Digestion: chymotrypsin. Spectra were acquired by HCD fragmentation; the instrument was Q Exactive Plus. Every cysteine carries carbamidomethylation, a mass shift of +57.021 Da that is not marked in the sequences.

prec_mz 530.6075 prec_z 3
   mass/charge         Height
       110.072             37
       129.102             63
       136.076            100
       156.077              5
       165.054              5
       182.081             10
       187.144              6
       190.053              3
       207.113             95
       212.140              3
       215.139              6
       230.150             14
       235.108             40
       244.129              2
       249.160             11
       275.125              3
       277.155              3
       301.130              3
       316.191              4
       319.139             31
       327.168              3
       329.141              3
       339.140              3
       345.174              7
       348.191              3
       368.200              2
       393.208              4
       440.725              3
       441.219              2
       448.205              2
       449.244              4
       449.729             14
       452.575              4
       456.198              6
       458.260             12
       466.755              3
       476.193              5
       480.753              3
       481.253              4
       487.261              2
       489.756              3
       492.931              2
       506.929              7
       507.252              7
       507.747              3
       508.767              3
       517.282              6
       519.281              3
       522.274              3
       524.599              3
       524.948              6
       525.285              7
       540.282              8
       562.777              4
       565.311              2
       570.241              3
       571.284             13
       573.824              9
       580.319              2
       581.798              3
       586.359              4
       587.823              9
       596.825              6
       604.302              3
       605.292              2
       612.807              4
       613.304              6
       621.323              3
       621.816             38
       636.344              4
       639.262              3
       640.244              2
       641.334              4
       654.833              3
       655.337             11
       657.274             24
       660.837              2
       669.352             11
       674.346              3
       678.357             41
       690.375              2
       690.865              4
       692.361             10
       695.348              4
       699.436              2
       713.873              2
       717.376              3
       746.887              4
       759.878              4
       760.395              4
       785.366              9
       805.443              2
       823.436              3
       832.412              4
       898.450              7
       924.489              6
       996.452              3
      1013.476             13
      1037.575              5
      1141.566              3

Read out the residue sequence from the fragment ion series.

The precursor has m/z 530.6075 and charge 3+, which gives a neutral mass of 1588.801 Da.

y ions read from the C-terminal end; the starting point is water plus a proton (19.018):
y1 182.081: +163.063 = Y
y2 319.139: +137.058 = H
y3 456.198: +137.059 = H
y4 570.241: +114.043 = N
y5 657.274: +87.033 = S
y6 785.366: +128.092 = K
y7 898.450: +113.084 = L/I
y8 1013.476: +115.026 = D
y9 1141.566: +128.090 = K
Beyond the last y ion, up to the whole peptide (MH+): 448.24 = a stretch of undetermined residues

b ions read from the N-terminal end; the starting point is a proton (1.007):
b2 235.108: +234.101 = a mass that would fit A + Y, or F + S, or H + P
b3 348.191: +113.083 = L/I
b4 449.244: +101.053 = T
b6 692.361: +243.117 = a mass that would fit D + K, or G + W, or R + S
b7 805.443: +113.082 = L/I

Combined: [234.101 Da]LTKDLKSNHHY. These steps give only the mass of each gap. Read L as L or I.

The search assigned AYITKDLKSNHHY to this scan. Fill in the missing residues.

234.101: AY, 234.100 by calculation
Whole peptide: calculated 1588.800 Da, measured 1588.801.

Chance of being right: 99%
Fragment ions: 110.072 imm(H), 136.076 imm(Y), 182.081 y1, 187.144 int(IT-CO), 207.113 a2, 212.140 int(TK-H2O), 215.139 int(IT), 230.150 int(TK), 235.108 b2, 244.129 int(KD), 249.160 int(YI-CO), 275.125 int(HH), 277.155 int(YI), 301.130 y2-H2O, 319.139 y2, 327.168 int(TKD-H2O), 329.141 y5++, 339.140 int(SNH), 345.174 int(TKD), 348.191 b3, 440.725 y7-H2O++, 441.219 y7-NH3++, 449.244 b4, 449.729 y7++, 452.575 y11+++, 456.198 y3, 458.260 int(ITKD), 506.929 y12+++, 524.599 precursor-H2O+++, 562.777 y9-NH3++, 570.241 y4, 571.284 y9++, 612.807 y10-H2O++, 613.304 y10-NH3++, 621.816 y10++, 636.344 b11++, 639.262 y5-H2O, 640.244 y5-NH3, 657.274 y5, 669.352 y11-H2O++, 674.346 b6-H2O, 678.357 y11++, 692.361 b6, 785.366 y6, 805.443 b7, 898.450 y7, 996.452 y8-NH3, 1013.476 y8, 1141.566 y9